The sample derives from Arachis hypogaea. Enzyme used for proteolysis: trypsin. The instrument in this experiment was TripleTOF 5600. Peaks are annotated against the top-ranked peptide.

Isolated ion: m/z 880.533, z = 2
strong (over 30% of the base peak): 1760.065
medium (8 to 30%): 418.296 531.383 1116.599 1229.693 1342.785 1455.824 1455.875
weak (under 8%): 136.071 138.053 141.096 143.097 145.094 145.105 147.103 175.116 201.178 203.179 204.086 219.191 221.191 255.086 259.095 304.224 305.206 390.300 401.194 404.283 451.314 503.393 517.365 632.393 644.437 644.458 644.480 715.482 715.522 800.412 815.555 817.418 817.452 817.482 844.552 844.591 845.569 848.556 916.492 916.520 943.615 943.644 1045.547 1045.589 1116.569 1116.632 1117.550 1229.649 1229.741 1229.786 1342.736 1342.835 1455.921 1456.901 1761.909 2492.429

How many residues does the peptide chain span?
13 amino acid residues.

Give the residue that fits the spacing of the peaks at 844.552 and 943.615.
Gap 99.063: valine (V), residue mass 99.068.

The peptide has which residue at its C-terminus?
Arginine [R].

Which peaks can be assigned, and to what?
175.116 y1 +R, 817.418 y7, 916.492 y8 +V, 1045.547 y9 +E, 1116.569 y10 +A, 1229.649 y11 +I, 1342.736 y12 +L, 418.296 b1 +(+304.21)-I, 531.383 b2 +L, 644.458 b3 +I, 844.552 b5 +AE, 943.615 b6 +V, 1456.901 b11, 800.412 y7-NH3, 390.300 a1, 503.393 a2

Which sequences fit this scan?
* (+304.21)-ILIAEVPTMAIER, probability 99%